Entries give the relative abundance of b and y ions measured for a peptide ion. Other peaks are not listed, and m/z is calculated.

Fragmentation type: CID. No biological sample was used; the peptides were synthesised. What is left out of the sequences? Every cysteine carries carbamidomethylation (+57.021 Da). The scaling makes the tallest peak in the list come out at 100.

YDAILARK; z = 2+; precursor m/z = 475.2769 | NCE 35
147.113 [4] = y1
244.171 [3] = y4(2+)
279.098 [43] = b2
300.713 [2] = y5(2+)
303.214 [6] = y2
336.232 [100] = y6(2+)
350.135 [47] = b3
374.251 [40] = y3
393.745 [12] = y7(2+)
402.224 [2] = b7(2+)
463.219 [22] = b4
487.335 [87] = y4
576.303 [6] = b5
600.419 [33] = y5
647.340 [2] = b6
671.456 [44] = y6
786.483 [9] = y7
803.441 [10] = b7

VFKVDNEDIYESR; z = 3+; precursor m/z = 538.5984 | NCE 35
175.119 [4] = y1
247.144 [6] = b2
262.151 [13] = y2
277.632 [18] = y4(2+)
295.171 [3] = b5(2+)
334.174 [10] = y5(2+)
352.192 [2] = b6(2+)
375.239 [7] = b3
391.194 [40] = y3
416.714 [9] = b7(2+)
456.209 [19] = y7(2+)
474.307 [41] = b4
513.230 [13] = y8(2+)
530.769 [38] = b9(2+)
554.257 [100] = y4
570.744 [3] = y9(2+)
589.334 [12] = b5
612.301 [11] = b10(2+)
620.278 [7] = y10(2+)
667.341 [18] = y5
676.822 [4] = b11(2+)
684.326 [37] = y11(2+)
703.377 [7] = b6
720.338 [44] = b12(2+)
757.860 [12] = y12(2+)
782.368 [9] = y6
832.420 [9] = b7
911.411 [3] = y7
947.447 [21] = b8
1060.531 [7] = b9

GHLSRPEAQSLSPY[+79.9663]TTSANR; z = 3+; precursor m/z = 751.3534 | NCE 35
308.172 [3] = b3
360.199 [1] = y3
447.231 [3] = y4
488.752 [5] = b9(2+)
495.208 [100] = y8(2+)
532.268 [10] = b10(2+)
538.724 [47] = y9(2+)
548.279 [3] = y5
551.305 [5] = b5
588.810 [37] = b11(2+)
595.266 [1] = y10(2+)
632.326 [47] = b12(2+)
638.782 [2] = y11(2+)
649.326 [7] = y6
680.852 [1] = b13(2+)
702.811 [3] = y12(2+)
738.330 [1] = y13(2+)
777.400 [2] = b7
802.851 [4] = y14(2+)
848.437 [1] = b8
851.378 [7] = y15(2+)
852.891 [2] = b15(2+)
892.356 [3] = y7
903.415 [1] = b16(2+)
929.428 [1] = y16(2+)
946.931 [1] = b17(2+)
972.944 [12] = y17(2+)
976.496 [6] = b9
989.409 [47] = y8
1029.486 [16] = y18(2+)
1039.471 [1] = b19(2+)
1063.528 [3] = b10
1076.441 [27] = y9
1176.612 [16] = b11
1189.525 [1] = y10
1263.644 [21] = b12
1276.557 [1] = y11

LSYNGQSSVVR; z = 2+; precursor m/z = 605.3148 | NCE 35
175.119 [8] = y1
201.123 [11] = b2
274.187 [23] = y2
364.187 [3] = b3
366.704 [1] = y7(2+)
373.256 [17] = y3
423.725 [2] = y8(2+)
460.288 [37] = y4
478.230 [22] = b4
505.257 [96] = y9(2+)
535.251 [5] = b5
547.320 [87] = y5
548.773 [38] = y10(2+)
663.310 [11] = b6
675.378 [27] = y6
732.400 [100] = y7
750.342 [6] = b7
837.374 [3] = b8
846.443 [80] = y8
936.442 [6] = b9
1009.506 [40] = y9
1035.510 [13] = b10
1096.538 [9] = y10

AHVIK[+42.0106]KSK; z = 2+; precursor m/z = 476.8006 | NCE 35
147.113 [6] = y1
209.103 [77] = b2
234.145 [10] = y2
266.676 [2] = y4(2+)
308.172 [55] = b3
323.218 [3] = y5(2+)
360.232 [2] = b6(2+)
362.240 [7] = y3
372.753 [9] = y6(2+)
403.748 [7] = b7(2+)
421.256 [12] = b4
441.282 [34] = y7(2+)
532.345 [18] = y4
591.361 [12] = b5
645.429 [67] = y5
719.456 [17] = b6
744.498 [100] = y6
806.488 [11] = b7

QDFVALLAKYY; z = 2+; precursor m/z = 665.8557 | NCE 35
244.093 [8] = b2
329.184 [3] = y5(2+)
345.145 [44] = y2
391.161 [12] = b3
421.245 [3] = y7(2+)
473.239 [42] = y3
490.230 [13] = b4
493.787 [3] = b9(2+)
544.277 [100] = y4
561.267 [22] = b5
575.319 [76] = b10(2+)
601.826 [15] = y10(2+)
657.361 [79] = y5
674.351 [8] = b6
770.445 [44] = y6
787.435 [27] = b7
841.482 [59] = y7
858.472 [35] = b8
940.550 [12] = y8
986.567 [47] = b9
1087.619 [18] = y9
1149.630 [30] = b10
1202.646 [1] = y10

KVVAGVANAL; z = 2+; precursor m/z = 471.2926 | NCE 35
203.139 [11] = y2
228.171 [4] = b2
313.205 [2] = b7(2+)
317.182 [8] = y3
327.239 [40] = b3
370.227 [25] = b8(2+)
388.219 [48] = y4
398.276 [28] = b4
405.745 [100] = b9(2+)
455.298 [12] = b5
487.287 [5] = y5
544.309 [19] = y6
554.366 [86] = b6
615.346 [49] = y7
625.403 [19] = b7
714.414 [9] = y8
739.446 [24] = b8
810.483 [48] = b9
813.483 [2] = y9

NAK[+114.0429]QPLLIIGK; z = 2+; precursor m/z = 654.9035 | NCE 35
186.087 [1] = b2
204.134 [8] = y2
272.197 [1] = y5(2+)
317.218 [29] = y3
327.172 [1] = b5(2+)
383.714 [80] = b6(2+)
428.225 [47] = b3
430.302 [20] = y4
440.256 [2] = b7(2+)
441.295 [3] = y8(2+)
496.798 [6] = b8(2+)
543.386 [11] = y5
553.340 [2] = b9(2+)
556.284 [26] = b4
562.364 [69] = y9(2+)
597.882 [100] = y10(2+)
753.523 [86] = y7
766.421 [8] = b6
879.505 [14] = b7
881.582 [56] = y8
992.589 [19] = b8
1105.673 [29] = b9
1123.720 [4] = y9
1162.694 [6] = b10

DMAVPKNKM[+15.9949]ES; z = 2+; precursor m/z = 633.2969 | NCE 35
247.075 [21] = b2
318.112 [44] = b3
382.128 [3] = y3
417.180 [11] = b4
425.210 [10] = y7(2+)
442.737 [2] = b8(2+)
474.745 [9] = y8(2+)
510.223 [14] = y4
514.233 [3] = b5
516.254 [6] = b9(2+)
575.783 [23] = y10(2+)
580.776 [59] = b10(2+)
624.266 [79] = y5
752.361 [3] = y6
756.371 [6] = b7
849.413 [100] = y7
884.466 [10] = b8
948.482 [6] = y8
1019.519 [3] = y9
1031.501 [2] = b9

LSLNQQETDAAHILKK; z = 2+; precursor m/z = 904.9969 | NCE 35
275.208 [3] = y2
314.207 [2] = b3
388.292 [11] = y3
428.250 [5] = b4
501.376 [10] = y4
556.309 [7] = b5
563.317 [2] = y10(2+)
627.346 [2] = y11(2+)
638.435 [24] = y5
654.813 [8] = b12(2+)
684.367 [11] = b6
691.375 [6] = y12(2+)
709.472 [16] = y6
711.355 [8] = b13(2+)
748.397 [38] = y13(2+)
767.897 [19] = b14(2+)
780.509 [71] = y7
804.939 [57] = y14(2+)
813.410 [9] = b7
831.944 [24] = b15(2+)
848.455 [31] = y15(2+)
895.536 [100] = y8
996.584 [39] = y9
1029.485 [30] = b9
1100.522 [2] = b10
1125.626 [41] = y10
1171.559 [4] = b11
1253.685 [28] = y11
1308.618 [24] = b12
1381.743 [13] = y12
1421.702 [37] = b13
1495.786 [7] = y13
1534.786 [22] = b14
1608.870 [1] = y14
1662.881 [4] = b15

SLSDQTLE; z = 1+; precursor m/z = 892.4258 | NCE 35
403.182 [4] = b4
490.251 [8] = y4
531.241 [21] = b5
605.278 [6] = y5
632.289 [46] = b6
692.310 [31] = y6
745.373 [100] = b7

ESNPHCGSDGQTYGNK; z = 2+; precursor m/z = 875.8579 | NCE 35
318.177 [17] = y3
481.241 [22] = y4
565.237 [17] = b5
582.288 [11] = y5
662.273 [28] = y12(2+)
710.347 [100] = y6
725.267 [17] = b6
767.368 [89] = y7
782.289 [6] = b7
811.337 [33] = y15(2+)
869.321 [11] = b8
969.427 [17] = y9
984.348 [50] = b9
1026.449 [50] = y10
1041.369 [6] = b10
1169.428 [17] = b11
1186.479 [61] = y11
1270.475 [11] = b12
1323.538 [11] = y12
1420.591 [11] = y13
1433.539 [11] = b13